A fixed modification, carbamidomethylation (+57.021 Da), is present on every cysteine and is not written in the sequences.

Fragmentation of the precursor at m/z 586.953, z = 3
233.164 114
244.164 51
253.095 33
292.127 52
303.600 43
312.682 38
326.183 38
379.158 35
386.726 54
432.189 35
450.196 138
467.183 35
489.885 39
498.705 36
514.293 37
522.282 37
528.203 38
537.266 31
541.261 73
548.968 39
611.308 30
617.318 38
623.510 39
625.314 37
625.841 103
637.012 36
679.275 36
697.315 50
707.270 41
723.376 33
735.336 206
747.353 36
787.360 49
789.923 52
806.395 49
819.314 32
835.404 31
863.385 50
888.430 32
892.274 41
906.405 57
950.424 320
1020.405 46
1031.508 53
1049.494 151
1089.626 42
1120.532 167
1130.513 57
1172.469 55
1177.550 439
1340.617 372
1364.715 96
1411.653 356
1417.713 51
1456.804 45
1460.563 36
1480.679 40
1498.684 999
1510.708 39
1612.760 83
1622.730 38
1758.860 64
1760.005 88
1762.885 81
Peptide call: FLSAYGAVSQGHCHPK, probability 0.99
Modified residues: only the fixed ones
Molecular formula: C78H115N23O22S
Calculated monoisotopic mass: 1757.8308 Da
Share of listed intensity explained: 61%
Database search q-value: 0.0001
Protein: Ornithine aminotransferase, mitochondrial (Oat, P29758)
Residues: 81-96
Residues whose order the peaks leave open: G11-H12, C13-H14, P15-K16
Fragment ions: a2 233.164; y2 244.164; int(AYG) 292.127; int(SAYG) 379.158; y4 541.261; y13-H2O++ 697.315; y6 735.336; y15++ 806.395; y7 863.385; y8 950.424; y9 1049.494; y10 1120.532; y11 1177.550; y12 1340.617; y13 1411.653; y14-H2O 1480.679; y14 1498.684

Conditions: Sample species: Mus musculus. The sample: treatment: proximity-dependent biotinylation of Lima1 interactors; extract: anti-biotin antibody enrichment of biotinylated peptides. The proteins had been digested by trypsin. Data were collected on timsTOF Pro. Fragment m/z values are singly charged equivalents where a charge could be assigned, and as recorded otherwise.